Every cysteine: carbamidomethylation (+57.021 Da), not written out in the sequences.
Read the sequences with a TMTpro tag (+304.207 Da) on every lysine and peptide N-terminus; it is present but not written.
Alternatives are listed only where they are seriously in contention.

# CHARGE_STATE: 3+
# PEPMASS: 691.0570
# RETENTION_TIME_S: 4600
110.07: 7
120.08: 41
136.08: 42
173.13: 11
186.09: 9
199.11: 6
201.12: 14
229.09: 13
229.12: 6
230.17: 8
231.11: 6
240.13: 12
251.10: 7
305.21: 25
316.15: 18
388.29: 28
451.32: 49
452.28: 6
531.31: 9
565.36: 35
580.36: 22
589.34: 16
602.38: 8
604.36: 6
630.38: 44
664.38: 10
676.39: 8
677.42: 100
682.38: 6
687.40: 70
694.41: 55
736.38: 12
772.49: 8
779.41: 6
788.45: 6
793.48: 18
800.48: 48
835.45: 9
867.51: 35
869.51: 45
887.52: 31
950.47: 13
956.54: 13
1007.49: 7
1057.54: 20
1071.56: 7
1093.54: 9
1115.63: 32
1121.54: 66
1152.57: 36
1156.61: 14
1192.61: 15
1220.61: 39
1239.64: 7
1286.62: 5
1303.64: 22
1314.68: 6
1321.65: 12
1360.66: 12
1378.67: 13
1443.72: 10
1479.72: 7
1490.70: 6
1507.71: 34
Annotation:
451.32,y1
565.36,y2
694.41,y3
793.48,y4
956.54,y5
1071.56,y6
531.31,b2
630.38,b3
687.40,b4
800.48,b5
887.52,b6
1115.63,b8
676.39,y3-18
869.51,b6-18
602.38,a3
772.49,a5
316.15,int(SID)
136.08,Y immonium
305.21,cleaved tag
Likeliest peptide: EPVGLSIDYVENK 99%
Formula: C81[13C]14H153N17[15N]4O29
Calculated monoisotopic mass: 2070.1494 Da
Precursor error: -0.1 ppm
Matched intensity: 43%
Backbone bonds with an ion: 11 of 12
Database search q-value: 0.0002
Observed mass: 2070.149 Da
Order not fixed by the main ion series: E1-P2
Looks chimeric with: FHM(ox)VDGNVTGEFTDLVPEK/4 at m/z 690.61, with y2 580.36, b2 589.34, y3 677.42, b3 736.38, b4 835.45, b5 950.47, b6 1007.49, b7 1121.54, b8 1220.61, b9 1321.65, b10 1378.67, b11 1507.71

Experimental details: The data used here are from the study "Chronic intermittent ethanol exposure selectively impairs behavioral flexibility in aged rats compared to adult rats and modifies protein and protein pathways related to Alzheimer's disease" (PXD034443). In terms of species, the sample is from Rattus norvegicus. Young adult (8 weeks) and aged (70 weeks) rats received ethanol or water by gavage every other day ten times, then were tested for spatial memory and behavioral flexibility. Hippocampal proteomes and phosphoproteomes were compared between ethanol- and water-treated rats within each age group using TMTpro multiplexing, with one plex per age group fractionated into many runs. Recorded for this sample: material: hippocampus; time: aged (70 weeks old at start); tmt mix: ethanol gavage and water gavage rats; fraction: 22. Digested with trypsin. These spectra were measured on Q Exactive HF.